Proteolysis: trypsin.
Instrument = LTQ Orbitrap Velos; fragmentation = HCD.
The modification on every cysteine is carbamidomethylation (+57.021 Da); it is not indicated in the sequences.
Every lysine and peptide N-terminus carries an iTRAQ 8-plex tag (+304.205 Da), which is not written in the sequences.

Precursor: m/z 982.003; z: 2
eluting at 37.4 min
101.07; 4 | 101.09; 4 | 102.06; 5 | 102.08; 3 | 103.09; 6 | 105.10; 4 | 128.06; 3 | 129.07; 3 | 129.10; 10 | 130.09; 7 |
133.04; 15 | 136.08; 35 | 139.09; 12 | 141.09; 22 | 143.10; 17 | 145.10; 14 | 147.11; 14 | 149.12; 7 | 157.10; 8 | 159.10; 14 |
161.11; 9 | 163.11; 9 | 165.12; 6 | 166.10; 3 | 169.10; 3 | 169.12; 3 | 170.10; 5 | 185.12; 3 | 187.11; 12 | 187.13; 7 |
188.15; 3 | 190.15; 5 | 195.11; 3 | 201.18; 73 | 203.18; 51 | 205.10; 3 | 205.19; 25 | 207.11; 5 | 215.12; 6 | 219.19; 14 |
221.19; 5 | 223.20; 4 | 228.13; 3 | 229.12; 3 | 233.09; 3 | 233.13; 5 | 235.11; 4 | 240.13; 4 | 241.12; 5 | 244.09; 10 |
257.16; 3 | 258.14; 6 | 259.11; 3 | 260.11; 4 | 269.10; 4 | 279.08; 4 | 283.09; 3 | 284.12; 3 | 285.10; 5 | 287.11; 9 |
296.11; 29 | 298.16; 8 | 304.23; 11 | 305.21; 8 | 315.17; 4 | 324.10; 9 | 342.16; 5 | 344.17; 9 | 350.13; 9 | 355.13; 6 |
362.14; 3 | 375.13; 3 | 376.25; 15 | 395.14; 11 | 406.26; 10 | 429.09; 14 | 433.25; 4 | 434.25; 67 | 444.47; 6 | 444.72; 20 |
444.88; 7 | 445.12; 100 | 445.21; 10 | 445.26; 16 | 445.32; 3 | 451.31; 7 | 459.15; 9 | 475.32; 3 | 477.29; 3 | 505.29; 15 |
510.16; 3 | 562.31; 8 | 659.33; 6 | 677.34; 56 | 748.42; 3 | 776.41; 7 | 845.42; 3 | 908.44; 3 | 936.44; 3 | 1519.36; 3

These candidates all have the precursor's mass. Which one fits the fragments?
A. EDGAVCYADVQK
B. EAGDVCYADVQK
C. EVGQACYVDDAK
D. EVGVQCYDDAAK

B fits best. Matched b and y ions: 5 for A, 7 for B, 2 for C and 2 for D.

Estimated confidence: secure
Fragment ions: {"101.07": "immonium Q", "102.06": "immonium E", "133.04": "immonium C(cam)", "136.08": "immonium Y", "244.09": "AGD internal", "305.21": "whole tag", "350.13": "YAD internal", "375.13": "DVC internal", "395.14": "CYA internal", "406.26": "a1", "434.25": "b1", "451.31": "y1", "477.29": "a2", "505.29": "b2", "510.16": "CYAD internal", "562.31": "b3", "659.33": "b4-H2O", "677.34": "b4", "748.42": "a5", "776.41": "b5", "908.44": "a6", "936.44": "b6"}